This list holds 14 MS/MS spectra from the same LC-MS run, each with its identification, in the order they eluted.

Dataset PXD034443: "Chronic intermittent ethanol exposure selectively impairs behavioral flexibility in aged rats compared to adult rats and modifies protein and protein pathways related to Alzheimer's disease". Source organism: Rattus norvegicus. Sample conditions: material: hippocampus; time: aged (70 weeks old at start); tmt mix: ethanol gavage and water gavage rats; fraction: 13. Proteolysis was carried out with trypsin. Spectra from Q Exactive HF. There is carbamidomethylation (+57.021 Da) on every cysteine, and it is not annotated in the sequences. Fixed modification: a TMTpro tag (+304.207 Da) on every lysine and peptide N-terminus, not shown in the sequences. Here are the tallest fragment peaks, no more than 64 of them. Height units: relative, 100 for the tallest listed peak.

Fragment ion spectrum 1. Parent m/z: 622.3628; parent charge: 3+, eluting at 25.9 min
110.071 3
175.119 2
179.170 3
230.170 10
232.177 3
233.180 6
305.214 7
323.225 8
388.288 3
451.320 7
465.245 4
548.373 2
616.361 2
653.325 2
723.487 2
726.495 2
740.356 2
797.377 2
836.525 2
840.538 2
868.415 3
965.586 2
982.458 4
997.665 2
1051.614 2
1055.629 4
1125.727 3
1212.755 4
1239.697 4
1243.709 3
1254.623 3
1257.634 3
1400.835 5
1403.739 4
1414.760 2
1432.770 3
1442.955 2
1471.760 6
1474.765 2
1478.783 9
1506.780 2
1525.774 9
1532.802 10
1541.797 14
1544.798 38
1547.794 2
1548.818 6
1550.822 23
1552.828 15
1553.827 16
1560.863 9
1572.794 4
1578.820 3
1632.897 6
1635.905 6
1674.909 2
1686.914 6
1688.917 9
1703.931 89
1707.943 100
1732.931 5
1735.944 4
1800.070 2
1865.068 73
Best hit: CSTSGANKK [90%]
Modified residues: only the fixed ones | Mass error: +0.4 ppm | Protein match: P2Y purinoceptor 12 (P2ry12, Q9EPX4) | Observed mass: 1864.067 Da
Interpreted peaks:
mz,ion
451.320,y1+
997.665,y3+
1125.727,y5+
1212.755,y6+
1400.835,y8+
465.245,b1+
653.325,b3+
740.356,b4+
797.377,b5+
868.415,b6+
982.458,b7+
1414.760,b8+
616.361,parent-H2O+++
1865.068,parent+
305.214,tag ion

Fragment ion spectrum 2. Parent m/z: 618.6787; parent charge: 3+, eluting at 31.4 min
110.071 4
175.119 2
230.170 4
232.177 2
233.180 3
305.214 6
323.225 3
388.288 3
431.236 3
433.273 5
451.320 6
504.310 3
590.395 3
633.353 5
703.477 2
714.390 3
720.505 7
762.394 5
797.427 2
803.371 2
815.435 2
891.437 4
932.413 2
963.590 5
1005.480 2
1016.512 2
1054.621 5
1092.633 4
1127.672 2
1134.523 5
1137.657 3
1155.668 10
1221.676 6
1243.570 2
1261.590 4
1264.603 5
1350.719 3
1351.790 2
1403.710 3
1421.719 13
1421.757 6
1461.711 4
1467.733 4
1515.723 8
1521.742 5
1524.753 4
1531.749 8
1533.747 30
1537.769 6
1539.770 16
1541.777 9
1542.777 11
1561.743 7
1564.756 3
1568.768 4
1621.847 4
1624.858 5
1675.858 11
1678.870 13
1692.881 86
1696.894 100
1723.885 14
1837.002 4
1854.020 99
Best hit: QAEEENELRK [90%]
Modified residues: only the fixed ones | Mass error: +0.2 ppm | Protein match: Formin-like 2 (Fmnl2, A0ABK0LBX3) | Observed mass: 1853.014 Da
Interpreted peaks:
mz,ion
451.320,y1+
720.505,y3+
963.590,y5+
1092.633,y6+
1221.676,y7+
1350.719,y8+
1421.757,y9+
433.273,b1+
504.310,b2+
633.353,b3+
762.394,b4+
891.437,b5+
1005.480,b6+
1134.523,b7+
1403.710,b9+
590.395,y2-NH3+
703.477,y3-NH3+
1854.020,parent+
305.214,tag ion

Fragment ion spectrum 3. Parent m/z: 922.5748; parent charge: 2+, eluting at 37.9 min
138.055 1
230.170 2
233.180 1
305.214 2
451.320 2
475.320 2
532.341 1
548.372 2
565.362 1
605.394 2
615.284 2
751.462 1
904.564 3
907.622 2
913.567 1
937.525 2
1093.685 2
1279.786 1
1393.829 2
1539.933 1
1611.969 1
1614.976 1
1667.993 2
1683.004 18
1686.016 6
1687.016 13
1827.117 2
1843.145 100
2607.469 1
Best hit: GLKGESVNK [90%]
Modified residues: only the fixed ones | Mass error: +0.1 ppm | Protein match: Aldehyde dehydrogenase family 3 member A2 (Aldh3a2, P30839) | Observed mass: 1843.135 Da
Interpreted peaks:
mz,ion
451.320,y1+
565.362,y2+
751.462,y4+
937.525,y6+
475.320,b2+
907.622,b3+
1093.685,b5+
1279.786,b7+
1393.829,b8+
913.567,parent-H2O++
305.214,tag ion

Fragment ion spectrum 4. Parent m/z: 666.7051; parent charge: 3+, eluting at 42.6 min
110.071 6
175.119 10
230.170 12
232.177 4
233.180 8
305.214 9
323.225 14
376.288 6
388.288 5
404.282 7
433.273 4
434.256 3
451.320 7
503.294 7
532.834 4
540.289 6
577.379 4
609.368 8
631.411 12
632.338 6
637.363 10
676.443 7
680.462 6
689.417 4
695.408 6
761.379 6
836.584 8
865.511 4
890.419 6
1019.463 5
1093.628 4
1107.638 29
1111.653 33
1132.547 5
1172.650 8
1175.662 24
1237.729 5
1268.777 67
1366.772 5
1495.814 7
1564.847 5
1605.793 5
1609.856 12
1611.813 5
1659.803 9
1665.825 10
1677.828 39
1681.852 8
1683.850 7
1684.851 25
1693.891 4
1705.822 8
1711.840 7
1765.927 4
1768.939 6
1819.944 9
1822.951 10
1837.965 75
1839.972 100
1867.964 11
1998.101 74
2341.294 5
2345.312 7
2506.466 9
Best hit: EKLEEEENLTR [90%]
Modified residues: only the fixed ones | Mass error: +0.4 ppm | Protein match: Leucine zipper protein 1 (Luzp1, Q9ESV1) | Observed mass: 1997.093 Da
Interpreted peaks:
mz,ion
175.119,y1+
503.294,y4+
632.338,y5+
761.379,y6+
890.419,y7+
1019.463,y8+
1132.547,y9+
1564.847,y10+
434.256,b1+
1237.729,b5+
1366.772,b6+
1495.814,b7+
1609.856,b8+
1998.101,parent+
305.214,tag ion

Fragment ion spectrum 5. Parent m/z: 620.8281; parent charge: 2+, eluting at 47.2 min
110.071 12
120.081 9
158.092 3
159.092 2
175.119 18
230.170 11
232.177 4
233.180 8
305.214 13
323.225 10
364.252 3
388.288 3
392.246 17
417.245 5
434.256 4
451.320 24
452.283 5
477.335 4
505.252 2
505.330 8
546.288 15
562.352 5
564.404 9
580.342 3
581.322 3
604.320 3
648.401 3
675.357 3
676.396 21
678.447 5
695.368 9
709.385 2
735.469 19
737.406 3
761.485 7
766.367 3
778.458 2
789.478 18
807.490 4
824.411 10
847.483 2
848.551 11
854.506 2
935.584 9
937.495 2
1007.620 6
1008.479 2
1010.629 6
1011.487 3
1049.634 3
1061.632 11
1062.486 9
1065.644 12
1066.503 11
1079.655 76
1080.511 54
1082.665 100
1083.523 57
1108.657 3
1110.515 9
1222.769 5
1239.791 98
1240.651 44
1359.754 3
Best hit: FQDELER [90%]
Modified residues: only the fixed ones | Mass error: -0.3 ppm | Observed mass: 1239.642 Da
Interpreted peaks:
mz,ion
175.119,y1+
417.245,y3+
546.288,y4+
452.283,b1+
580.342,b2+
695.368,b3+
824.411,b4+
937.495,b5+
158.092,y1-NH3+
1240.651,parent+
120.081,immonium F
305.214,tag ion

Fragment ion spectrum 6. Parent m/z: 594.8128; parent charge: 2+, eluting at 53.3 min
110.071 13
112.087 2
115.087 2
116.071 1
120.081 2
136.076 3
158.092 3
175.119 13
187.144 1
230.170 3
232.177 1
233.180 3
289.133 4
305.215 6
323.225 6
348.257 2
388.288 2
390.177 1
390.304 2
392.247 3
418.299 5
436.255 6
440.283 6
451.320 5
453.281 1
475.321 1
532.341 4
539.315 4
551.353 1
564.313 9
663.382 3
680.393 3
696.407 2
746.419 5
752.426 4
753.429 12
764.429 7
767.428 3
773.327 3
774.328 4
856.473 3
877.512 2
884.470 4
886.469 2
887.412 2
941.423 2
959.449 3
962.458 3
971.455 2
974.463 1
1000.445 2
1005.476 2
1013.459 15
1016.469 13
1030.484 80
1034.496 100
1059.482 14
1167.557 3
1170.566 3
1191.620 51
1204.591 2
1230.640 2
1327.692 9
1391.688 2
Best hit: LGGYGMMR [90%]
Modified residues: only the fixed ones | Mass error: -0.4 ppm | Observed mass: 1187.611 Da
Interpreted peaks:
mz,ion
175.119,y1+
418.299,b1+
475.321,b2+
532.341,b3+
752.426,b5+
158.092,y1-NH3+
289.133,y2-NH3+
390.304,a1+
112.087,immonium R-NH3
136.076,immonium Y
305.215,tag ion

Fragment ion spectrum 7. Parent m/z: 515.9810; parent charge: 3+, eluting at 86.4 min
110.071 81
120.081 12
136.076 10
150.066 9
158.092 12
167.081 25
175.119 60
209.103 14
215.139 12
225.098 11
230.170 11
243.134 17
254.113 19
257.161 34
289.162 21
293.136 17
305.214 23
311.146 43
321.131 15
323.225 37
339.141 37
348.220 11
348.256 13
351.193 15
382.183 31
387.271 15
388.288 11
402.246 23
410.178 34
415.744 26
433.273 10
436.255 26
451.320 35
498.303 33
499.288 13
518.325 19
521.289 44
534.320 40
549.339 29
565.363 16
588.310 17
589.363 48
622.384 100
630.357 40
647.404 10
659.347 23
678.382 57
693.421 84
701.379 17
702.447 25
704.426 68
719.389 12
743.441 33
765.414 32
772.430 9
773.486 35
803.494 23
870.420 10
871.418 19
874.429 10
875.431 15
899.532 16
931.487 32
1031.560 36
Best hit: GATIGVLLDLNR [99%]
Modified residues: only the fixed ones | Mass error: +0.1 ppm | Protein match: E3 ubiquitin-protein ligase TRIM9 (Trim9, Q91ZY8) | Observed mass: 1544.921 Da
Interpreted peaks:
mz,ion
175.119,y1+
289.162,y2+
402.246,y3+
630.357,y5+
743.441,y6+
899.532,y8+
433.273,b2+
534.320,b3+
647.404,b4+
704.426,b5+
803.494,b6+
158.092,y1-NH3+
498.303,y9-NH3++
305.214,tag ion

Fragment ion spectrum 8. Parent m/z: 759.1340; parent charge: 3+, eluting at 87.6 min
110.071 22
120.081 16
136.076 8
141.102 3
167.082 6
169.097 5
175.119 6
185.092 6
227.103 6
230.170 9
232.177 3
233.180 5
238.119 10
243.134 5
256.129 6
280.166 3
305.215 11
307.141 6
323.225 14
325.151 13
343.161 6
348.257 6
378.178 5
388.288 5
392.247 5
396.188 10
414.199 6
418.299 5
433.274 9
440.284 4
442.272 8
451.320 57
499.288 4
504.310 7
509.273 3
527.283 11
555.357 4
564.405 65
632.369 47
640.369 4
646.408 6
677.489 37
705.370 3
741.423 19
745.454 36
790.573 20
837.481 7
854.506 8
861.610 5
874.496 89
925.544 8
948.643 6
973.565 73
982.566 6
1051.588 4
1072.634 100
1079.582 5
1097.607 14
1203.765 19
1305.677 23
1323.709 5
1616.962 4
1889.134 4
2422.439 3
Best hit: QAQIEVVPSASALIIK [99%]
Modified residues: only the fixed ones | Mass error: -0.3 ppm | Observed mass: 2274.380 Da
Interpreted peaks:
mz,ion
451.320,y1+
564.405,y2+
677.489,y3+
790.573,y4+
861.610,y5+
948.643,y6+
1203.765,y9+
433.274,b1+
504.310,b2+
632.369,b3+
745.454,b4+
874.496,b5+
973.565,b6+
1072.634,b7+
167.082,int. PS-H2O
185.092,int. PS
238.119,int. PSA-H2O
243.134,int. IE
256.129,int. PSA
343.161,int. PSAS
414.199,int. PSASA
527.283,int. PSASAL
305.215,tag ion

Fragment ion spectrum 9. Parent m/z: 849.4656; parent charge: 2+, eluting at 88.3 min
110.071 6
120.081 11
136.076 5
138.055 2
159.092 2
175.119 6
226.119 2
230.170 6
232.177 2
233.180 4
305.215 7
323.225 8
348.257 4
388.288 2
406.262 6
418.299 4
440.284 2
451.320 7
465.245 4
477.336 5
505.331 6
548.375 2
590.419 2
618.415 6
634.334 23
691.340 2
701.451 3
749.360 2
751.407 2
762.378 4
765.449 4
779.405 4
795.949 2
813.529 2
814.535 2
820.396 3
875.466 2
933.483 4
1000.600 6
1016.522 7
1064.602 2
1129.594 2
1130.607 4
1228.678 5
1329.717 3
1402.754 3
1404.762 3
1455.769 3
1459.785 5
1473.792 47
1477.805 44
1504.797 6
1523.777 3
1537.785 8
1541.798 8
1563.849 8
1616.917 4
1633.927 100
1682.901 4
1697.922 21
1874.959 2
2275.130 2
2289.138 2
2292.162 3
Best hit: TVLM[+15.9949]LADQMISR [90%]
Modified residues: oxidation on M4 | Mass error: -0.6 ppm | Protein match: Casein kinase I isoform alpha (Csnk1a1, P97633) | Observed mass: 1696.917 Da
Interpreted peaks:
mz,ion
175.119,y1+
634.334,y5+
749.360,y6+
820.396,y7+
933.483,y8+
406.262,b1+
505.331,b2+
618.415,b3+
765.449,b4+
1064.602,b7+
1016.522,y9-CH4SO+
1228.678,y11-CH4SO+
701.451,b4-CH4SO+
814.535,b5-CH4SO+
1000.600,b7-CH4SO+
477.336,a2+
590.419,a3+
1697.922,parent+
305.215,tag ion

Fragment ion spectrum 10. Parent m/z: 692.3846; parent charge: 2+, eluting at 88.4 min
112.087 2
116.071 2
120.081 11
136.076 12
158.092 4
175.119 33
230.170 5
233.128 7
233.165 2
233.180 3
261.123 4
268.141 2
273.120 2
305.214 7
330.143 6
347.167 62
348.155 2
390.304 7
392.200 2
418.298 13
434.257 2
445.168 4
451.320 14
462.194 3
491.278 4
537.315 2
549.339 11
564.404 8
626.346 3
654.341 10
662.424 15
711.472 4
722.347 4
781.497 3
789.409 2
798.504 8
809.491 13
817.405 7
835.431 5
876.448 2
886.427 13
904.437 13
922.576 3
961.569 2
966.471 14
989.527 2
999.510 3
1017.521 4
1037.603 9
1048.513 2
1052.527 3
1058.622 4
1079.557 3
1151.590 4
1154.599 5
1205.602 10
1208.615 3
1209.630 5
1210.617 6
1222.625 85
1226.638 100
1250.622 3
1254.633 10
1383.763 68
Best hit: IMLFIDGDR [99%]
Modified residues: only the fixed ones | Mass error: -0.4 ppm | Protein match: Xaa-Pro aminopeptidase 1 (Xpnpep1, O54975) | Observed mass: 1382.755 Da
Interpreted peaks:
mz,ion
175.119,y1+
347.167,y3+
462.194,y4+
722.347,y6+
835.431,y7+
966.471,y8+
418.298,b1+
549.339,b2+
662.424,b3+
809.491,b4+
922.576,b5+
1037.603,b6+
158.092,y1-NH3+
273.120,y2-NH3+
330.143,y3-NH3+
445.168,y4-NH3+
390.304,a1+
781.497,a4+
1383.763,parent+
392.200,int. MLF
112.087,immonium R-NH3
120.081,immonium F
305.214,tag ion

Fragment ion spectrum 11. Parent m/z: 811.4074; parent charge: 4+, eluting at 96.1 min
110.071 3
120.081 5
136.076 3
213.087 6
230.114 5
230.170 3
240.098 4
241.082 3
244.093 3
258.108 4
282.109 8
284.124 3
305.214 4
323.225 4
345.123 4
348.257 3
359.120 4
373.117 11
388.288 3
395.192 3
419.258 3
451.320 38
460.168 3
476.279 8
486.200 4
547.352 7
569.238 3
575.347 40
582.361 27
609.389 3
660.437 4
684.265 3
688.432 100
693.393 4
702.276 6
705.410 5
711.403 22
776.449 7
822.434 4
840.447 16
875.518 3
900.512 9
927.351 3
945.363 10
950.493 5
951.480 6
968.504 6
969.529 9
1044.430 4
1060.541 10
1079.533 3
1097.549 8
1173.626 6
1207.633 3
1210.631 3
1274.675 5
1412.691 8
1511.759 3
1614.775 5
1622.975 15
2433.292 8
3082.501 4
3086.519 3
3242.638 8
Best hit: NGVLPDCLTDGADVVSDLEQEEMK [99%]
Modified residues: only the fixed ones | Mass error: +0.8 ppm | Protein match: Cilia- and flagella-associated protein 36 (Cfap36, Q4V8E4) | Observed mass: 3241.600 Da
Interpreted peaks:
mz,ion
451.320,y1+
582.361,y2+
711.403,y3+
840.447,y4+
968.504,y5+
1097.549,y6+
1210.631,y7+
1412.691,y9+
1511.759,y10+
419.258,b1+
476.279,b2+
575.347,b3+
688.432,b4+
900.512,b6+
1060.541,b7+
1173.626,b8+
1274.675,b9+
693.393,y3-H2O+
822.434,y4-H2O+
950.493,y5-H2O+
951.480,y5-NH3+
1079.533,y6-H2O+
1614.775,b13-H2O+
547.352,a3+
660.437,a4+
213.087,int. PD
230.114,int. EQ-CO
240.098,int. EQ-H2O
244.093,int. DGA
258.108,int. EQ
359.120,int. DGAD
373.117,int. PDC
486.200,int. LPDC
702.276,int. PDCLTD
305.214,tag ion

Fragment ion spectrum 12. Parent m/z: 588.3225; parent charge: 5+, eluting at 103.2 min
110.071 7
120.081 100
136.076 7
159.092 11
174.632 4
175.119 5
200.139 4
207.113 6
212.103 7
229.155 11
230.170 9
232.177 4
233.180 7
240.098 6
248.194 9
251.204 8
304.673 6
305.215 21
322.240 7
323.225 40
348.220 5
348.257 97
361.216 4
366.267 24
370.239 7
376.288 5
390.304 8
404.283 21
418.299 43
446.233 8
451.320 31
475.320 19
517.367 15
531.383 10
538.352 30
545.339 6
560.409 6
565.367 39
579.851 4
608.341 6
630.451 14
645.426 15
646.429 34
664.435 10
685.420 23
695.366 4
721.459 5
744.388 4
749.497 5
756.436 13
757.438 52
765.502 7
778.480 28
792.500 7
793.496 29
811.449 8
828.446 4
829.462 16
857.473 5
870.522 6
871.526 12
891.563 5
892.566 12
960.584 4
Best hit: LFVGGLSFDTNEQALEQVFSK [90%]
Modified residues: only the fixed ones | Mass error: -0.7 ppm | Protein match: Cold-inducible RNA-binding protein (Cirbp, P60825) | Observed mass: 2936.576 Da
Interpreted peaks:
mz,ion
451.320,y1+
538.352,y2+
685.420,y3+
418.299,b1+
565.367,b2+
664.435,b3+
721.459,b4+
778.480,b5+
891.563,b6+
646.429,b3-H2O+
960.584,b7-H2O+
390.304,a1+
120.081,immonium F
305.215,tag ion

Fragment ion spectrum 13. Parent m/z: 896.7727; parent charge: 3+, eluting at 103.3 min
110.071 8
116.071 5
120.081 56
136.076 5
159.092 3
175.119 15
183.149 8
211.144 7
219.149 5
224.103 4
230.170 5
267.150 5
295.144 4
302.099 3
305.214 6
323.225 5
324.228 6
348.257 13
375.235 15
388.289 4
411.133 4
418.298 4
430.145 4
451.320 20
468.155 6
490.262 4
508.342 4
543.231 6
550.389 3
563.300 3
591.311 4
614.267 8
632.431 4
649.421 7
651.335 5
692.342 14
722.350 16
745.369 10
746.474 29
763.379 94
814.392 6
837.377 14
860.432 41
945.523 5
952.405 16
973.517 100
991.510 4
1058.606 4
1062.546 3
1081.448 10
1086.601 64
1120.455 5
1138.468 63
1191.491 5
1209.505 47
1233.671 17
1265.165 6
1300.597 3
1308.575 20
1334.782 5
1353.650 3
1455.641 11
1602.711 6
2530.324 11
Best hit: EEEAPLLFFVAGEDDMTDSLR [99%]
Modified residues: only the fixed ones | Mass error: +0.1 ppm | Protein match: Nucleoredoxin (Nxn, A0A8I6A4C2) | Observed mass: 2687.296 Da
Interpreted peaks:
mz,ion
175.119,y1+
375.235,y3+
490.262,y4+
591.311,y5+
722.350,y6+
837.377,y7+
952.405,y8+
1081.448,y9+
1138.468,y10+
1209.505,y11+
1308.575,y12+
1455.641,y13+
1602.711,y14+
563.300,b2+
692.342,b3+
763.379,b4+
860.432,b5+
973.517,b6+
1086.601,b7+
1233.671,b8+
1120.455,y10-H2O+
1191.491,y11-H2O+
745.369,b4-H2O+
945.523,a6+
1058.606,a7+
183.149,int. PL-CO
211.144,int. PL
267.150,int. FF-CO
295.144,int. FF
302.099,int. GED
324.228,int. PLL
120.081,immonium F
305.214,tag ion

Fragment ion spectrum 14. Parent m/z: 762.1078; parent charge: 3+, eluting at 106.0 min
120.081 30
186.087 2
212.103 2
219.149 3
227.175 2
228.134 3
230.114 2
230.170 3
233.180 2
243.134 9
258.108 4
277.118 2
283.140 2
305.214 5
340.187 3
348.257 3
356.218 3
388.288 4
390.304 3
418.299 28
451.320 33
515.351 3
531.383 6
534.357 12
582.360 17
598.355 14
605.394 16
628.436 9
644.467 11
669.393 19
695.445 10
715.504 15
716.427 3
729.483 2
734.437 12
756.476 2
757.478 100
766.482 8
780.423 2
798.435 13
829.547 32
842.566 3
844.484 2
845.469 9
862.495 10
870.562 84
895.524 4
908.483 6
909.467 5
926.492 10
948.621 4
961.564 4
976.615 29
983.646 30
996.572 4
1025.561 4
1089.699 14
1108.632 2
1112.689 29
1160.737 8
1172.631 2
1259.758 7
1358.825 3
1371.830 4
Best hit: LPLEILEFVQEAM[+15.9949]K [99%]
Modified residues: oxidation on M13 | Mass error: -1.3 ppm | Protein match: 1-phosphatidylinositol 4,5-bisphosphate phosphodiesterase beta-1 (Plcb1, P10687) | Observed mass: 2283.302 Da
Interpreted peaks:
mz,ion
451.320,y1+
598.355,y2+
669.393,y3+
798.435,y4+
926.492,y5+
1025.561,y6+
1172.631,y7+
418.299,b1+
515.351,b2+
628.436,b3+
757.478,b4+
870.562,b5+
983.646,b6+
1112.689,b7+
1259.758,b8+
1358.825,b9+
534.357,y2-CH4SO+
605.394,y3-CH4SO+
734.437,y4-CH4SO+
780.423,y4-H2O+
862.495,y5-CH4SO+
908.483,y5-H2O+
909.467,y5-NH3+
961.564,y6-CH4SO+
1108.632,y7-CH4SO+
390.304,a1+
729.483,a4+
842.566,a5+
227.175,int. IL
228.134,int. VQ
230.114,int. QE-CO
243.134,int. LE
258.108,int. QE
277.118,int. EF
340.187,int. PLE
356.218,int. LEI
120.081,immonium F
305.214,tag ion